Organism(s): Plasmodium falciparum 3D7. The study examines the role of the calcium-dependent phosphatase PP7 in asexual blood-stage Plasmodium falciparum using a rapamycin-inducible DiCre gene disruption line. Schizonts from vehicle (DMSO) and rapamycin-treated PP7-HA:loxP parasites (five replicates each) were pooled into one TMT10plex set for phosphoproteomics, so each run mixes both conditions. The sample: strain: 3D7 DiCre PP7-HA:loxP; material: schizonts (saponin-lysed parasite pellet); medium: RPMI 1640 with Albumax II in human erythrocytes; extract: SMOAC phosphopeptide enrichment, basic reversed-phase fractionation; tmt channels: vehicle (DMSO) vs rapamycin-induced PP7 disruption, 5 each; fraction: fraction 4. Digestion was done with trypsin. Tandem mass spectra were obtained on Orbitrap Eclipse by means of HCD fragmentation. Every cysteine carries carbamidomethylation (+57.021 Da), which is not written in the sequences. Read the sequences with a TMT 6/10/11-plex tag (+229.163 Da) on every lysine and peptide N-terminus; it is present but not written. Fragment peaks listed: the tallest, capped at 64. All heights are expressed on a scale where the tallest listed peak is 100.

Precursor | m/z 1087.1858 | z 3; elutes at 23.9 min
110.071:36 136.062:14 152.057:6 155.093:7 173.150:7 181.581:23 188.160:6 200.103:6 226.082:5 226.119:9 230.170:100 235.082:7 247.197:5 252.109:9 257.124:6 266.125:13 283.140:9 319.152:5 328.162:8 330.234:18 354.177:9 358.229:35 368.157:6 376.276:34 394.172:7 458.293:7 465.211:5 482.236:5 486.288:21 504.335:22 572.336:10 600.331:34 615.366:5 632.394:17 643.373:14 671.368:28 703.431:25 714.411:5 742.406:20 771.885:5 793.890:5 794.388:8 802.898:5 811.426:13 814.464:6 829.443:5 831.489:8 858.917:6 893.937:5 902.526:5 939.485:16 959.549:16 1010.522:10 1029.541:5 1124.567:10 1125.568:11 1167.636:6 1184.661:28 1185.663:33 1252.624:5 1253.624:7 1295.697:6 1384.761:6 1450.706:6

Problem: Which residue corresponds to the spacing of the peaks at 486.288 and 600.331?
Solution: The two peaks differ by 114.043; this matches asparagine (N), residue mass 114.043.

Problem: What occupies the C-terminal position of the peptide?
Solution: Lysine, i.e. K.

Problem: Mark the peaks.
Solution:
376.276: y1 +K
504.335: y2 +Q
632.394: y3 +Q
703.431: y4 +A
831.489: y5 +Q
902.526: y6 +A
959.549: y7 +G
1184.661: y9 +PQ
358.229: b1 +Q
486.288: b2 +Q
600.331: b3 +N
671.368: b4 +A
742.406: b5 +A
615.366: y3-NH3
814.464: y5-NH3
1167.636: y9-NH3
1295.697: y10-NH3
811.426: b6-H3PO4
939.485: b7-H3PO4
1010.522: b8-H3PO4
1124.567: b9-H3PO4
1252.624: b10-H3PO4
330.234: a1
458.293: a2
572.336: a3
643.373: a4
714.411: a5
200.103: int(QA)
226.119: int(QP)
252.109: int(NH)
257.124: int(QQ)
266.125: int(HQ)
283.140: int(PQG)
328.162: int(QAQ)
354.177: int(QPQ)
482.236: int(PQGAQ)
110.071: imm. H
230.170: whole tag
1125.568: b9-H3PO4 M+1
1185.663: y9 M+1
1253.624: b10-H3PO4 M+1

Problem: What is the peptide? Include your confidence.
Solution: QQNAAS[Phospho]QANQM[Oxidation]NHQAQPQGAQAQQK
Posterior probability: 99%

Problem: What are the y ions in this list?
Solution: y1, y2, y3, y4, y5, y6, y7 and y9.

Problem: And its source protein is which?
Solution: Polyadenylate-binding protein (PF3D7_1224300, Q8I5H4), residues 727 to 751.